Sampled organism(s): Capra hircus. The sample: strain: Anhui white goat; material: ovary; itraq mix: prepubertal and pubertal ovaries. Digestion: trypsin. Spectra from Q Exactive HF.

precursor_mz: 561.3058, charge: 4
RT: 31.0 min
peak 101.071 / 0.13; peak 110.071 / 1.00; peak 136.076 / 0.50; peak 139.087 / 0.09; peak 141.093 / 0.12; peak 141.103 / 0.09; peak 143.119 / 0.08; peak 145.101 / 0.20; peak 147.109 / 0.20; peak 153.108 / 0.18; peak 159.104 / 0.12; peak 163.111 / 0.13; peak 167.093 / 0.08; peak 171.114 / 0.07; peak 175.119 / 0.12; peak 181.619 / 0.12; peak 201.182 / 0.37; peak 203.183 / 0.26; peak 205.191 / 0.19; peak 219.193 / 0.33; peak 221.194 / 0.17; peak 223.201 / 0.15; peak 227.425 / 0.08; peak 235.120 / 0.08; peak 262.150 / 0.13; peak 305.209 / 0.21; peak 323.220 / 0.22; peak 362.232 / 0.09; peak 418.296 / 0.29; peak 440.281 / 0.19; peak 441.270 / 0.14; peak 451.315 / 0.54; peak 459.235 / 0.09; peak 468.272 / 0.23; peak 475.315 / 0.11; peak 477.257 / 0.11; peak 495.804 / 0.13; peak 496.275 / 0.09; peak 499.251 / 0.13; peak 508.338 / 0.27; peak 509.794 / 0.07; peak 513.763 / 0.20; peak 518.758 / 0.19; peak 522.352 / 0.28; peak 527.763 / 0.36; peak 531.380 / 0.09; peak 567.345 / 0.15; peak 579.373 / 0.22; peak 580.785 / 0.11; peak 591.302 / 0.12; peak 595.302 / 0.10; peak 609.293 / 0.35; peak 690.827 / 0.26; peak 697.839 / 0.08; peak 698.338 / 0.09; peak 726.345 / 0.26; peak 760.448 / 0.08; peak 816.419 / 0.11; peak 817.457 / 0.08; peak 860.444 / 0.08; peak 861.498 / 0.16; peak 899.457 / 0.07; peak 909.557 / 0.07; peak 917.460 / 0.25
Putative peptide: [+304.2054]-D[+57.0215]NPQTHYYAVAVAK[+304.2054] (0.90)
Mods: an iTRAQ 8-plex tag on the N-terminus, carbamidomethylation on D1 and an iTRAQ 8-plex tag on K14 | Elemental formula: C87[13C]14H156N26[15N]2O29 | Monoisotopic mass: 2241.2003 Da | Precursor error: -2.8 ppm | Explained intensity: 41% | Bonds covered: 10 of 13 | Protein's organism: Capra hircus | Residues whose order the peaks leave open: P3-Q4, V10-V12
Explained peaks:
immonium Q	101.071
immonium H	110.071
immonium Y	136.076
tag ion	305.209
y1	451.315
b1	477.257
b6-H2O^2+	518.758
y2	522.352
b6^2+	527.763
b2	591.302
b7^2+	609.293
b8^2+	690.827
b9^2+	726.345
b4	816.419
y12-H2O^2+	817.457
b5-H2O	899.457
b5	917.460